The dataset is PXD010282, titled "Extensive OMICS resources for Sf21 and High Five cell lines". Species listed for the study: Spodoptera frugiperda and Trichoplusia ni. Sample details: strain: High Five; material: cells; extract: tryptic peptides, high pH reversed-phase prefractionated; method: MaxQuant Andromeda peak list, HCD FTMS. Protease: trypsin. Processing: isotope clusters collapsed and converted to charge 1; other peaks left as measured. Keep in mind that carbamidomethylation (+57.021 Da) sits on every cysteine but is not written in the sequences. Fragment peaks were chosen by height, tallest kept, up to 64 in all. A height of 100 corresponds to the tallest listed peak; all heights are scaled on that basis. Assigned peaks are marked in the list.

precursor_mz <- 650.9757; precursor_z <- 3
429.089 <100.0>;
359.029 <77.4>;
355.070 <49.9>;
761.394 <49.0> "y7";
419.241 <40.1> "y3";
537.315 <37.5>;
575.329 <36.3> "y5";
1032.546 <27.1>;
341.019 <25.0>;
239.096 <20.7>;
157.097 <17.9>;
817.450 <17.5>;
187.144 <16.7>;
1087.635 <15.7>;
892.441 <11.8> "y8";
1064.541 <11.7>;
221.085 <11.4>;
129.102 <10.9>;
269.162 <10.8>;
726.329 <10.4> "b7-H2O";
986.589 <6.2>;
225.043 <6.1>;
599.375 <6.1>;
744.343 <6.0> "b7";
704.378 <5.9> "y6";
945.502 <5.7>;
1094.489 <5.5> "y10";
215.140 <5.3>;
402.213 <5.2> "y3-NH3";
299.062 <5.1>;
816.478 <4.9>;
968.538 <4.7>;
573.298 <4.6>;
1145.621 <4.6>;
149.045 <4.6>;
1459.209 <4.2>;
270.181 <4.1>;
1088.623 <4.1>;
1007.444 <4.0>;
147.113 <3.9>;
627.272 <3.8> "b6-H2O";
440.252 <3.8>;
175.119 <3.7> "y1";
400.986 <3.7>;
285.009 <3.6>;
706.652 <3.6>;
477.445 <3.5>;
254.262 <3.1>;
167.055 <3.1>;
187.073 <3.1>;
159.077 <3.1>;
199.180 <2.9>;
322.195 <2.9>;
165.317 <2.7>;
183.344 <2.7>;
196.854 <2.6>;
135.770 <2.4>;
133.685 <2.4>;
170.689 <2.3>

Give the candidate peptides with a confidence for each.
ETEGDLVLSDMGEGVPFR
Probability: 0.99
Not ruled out: none close

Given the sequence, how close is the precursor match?
We calculate m/z 650.9753, so the error is +0.6 ppm.